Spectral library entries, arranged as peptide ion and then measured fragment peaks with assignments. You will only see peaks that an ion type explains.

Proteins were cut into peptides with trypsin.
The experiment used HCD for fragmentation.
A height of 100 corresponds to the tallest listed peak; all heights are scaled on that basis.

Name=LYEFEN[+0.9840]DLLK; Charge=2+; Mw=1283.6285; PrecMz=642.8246
[136.08, 100] <imm. Y>,
[147.11, 14] <y(1)>,
[249.16, 96] <a(2)>,
[277.16, 29] <b(2)>,
[293.11, 15] <YE internal>,
[373.28, 13] <y(3)>,
[488.31, 18] <y(4)>,
[603.34, 37] <y(5)>,
[732.38, 14] <y(6)>,
[879.44, 28] <y(7)>,
[990.49, 15] <y(8)-18>,
[1008.49, 53] <y(8)>
Assignment confidence: 0.99

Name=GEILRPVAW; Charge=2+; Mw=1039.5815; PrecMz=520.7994
[159.08, 66] <a(2)>,
[159.09, 51] <imm. W>,
[169.13, 21] <PV-28 internal>,
[187.07, 45] <b(2)>,
[197.13, 16] <PV internal>,
[199.18, 28] <IL-28 internal>,
[205.10, 98] <y(1)>,
[227.18, 19] <IL internal>,
[276.14, 27] <y(2)>,
[300.16, 23] <b(3)>,
[472.25, 14] <y(4)>,
[569.34, 29] <b(5)>,
[628.35, 49] <y(5)>,
[737.46, 38] <a(7)>,
[741.44, 100] <y(6)>,
[765.46, 33] <b(7)>,
[808.51, 66] <a(8)>,
[836.50, 66] <b(8)>,
[854.53, 75] <y(7)>
Assignment confidence: 0.99